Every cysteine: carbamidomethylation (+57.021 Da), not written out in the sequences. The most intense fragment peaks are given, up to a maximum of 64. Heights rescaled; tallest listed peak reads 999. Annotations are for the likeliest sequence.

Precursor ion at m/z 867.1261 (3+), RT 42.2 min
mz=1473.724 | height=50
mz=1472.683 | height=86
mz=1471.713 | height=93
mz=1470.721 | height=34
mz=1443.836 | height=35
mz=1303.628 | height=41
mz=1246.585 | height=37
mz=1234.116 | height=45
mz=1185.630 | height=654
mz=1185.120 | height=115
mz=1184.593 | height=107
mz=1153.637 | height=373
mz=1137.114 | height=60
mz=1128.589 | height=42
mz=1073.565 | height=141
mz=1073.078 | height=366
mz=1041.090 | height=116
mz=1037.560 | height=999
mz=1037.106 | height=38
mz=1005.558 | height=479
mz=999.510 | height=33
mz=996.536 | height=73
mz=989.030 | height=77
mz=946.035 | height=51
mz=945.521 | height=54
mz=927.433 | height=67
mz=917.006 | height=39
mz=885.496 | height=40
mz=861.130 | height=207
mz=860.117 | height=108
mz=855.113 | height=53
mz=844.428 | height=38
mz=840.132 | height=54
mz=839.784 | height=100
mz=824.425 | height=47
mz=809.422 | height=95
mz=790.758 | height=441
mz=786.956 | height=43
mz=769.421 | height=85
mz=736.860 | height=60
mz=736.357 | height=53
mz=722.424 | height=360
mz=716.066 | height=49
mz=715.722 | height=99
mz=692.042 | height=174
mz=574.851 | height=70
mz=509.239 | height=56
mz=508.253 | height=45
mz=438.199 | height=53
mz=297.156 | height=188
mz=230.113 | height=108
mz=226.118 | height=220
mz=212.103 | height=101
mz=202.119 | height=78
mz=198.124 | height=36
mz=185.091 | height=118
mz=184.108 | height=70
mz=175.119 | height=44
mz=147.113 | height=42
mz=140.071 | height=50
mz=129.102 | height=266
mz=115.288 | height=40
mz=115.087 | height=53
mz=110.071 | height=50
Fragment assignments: [(175.119, "y1"), (574.851, "y10++"), (1443.836, "y13"), (722.424, "y13++"), (786.956, "y14++"), (917.006, "y16++"), (945.521, "y17++"), (989.030, "y18++"), (1037.560, "y19++"), (1073.078, "y20++"), (1137.114, "y21++"), (1185.630, "y22++"), (790.758, "y22+++"), (230.113, "b2"), (1005.558, "y19-CH4SO++"), (1128.589, "y21-NH3++"), (1153.637, "y22-CH4SO++"), (212.103, "b2-H2O"), (438.199, "b4-NH3"), (508.253, "b5-H2O"), (509.239, "b5-NH3"), (202.119, "a2"), (861.130, "p-H2O+++"), (185.091, "internal PS"), (198.124, "internal PQ-CO"), (226.118, "internal PQ"), (297.156, "internal PQA")]
Peptide matches:
1) QTPQAPSGLM[Oxidation]EPPTPVTPVVQRPR [90%]
PTMs: oxidation on M10
Error: -0.9 ppm
Share of listed intensity explained: 66%
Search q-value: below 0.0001
Neutral mass: 2598.356 Da
Order not fixed by the main ion series: Q1-T2, L9-M10, P12-T14, P15-P23

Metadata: The study's record names Homo sapiens and Mus musculus. Experimental condition: strain: C57BL/6; material: cerebellum; genotype: Sacs knockout; extract: whole tissue lysate (8 M urea); method: Orbitrap Exploris 480. Proteins were proteolysed with trypsin. Fragmentation: HCD.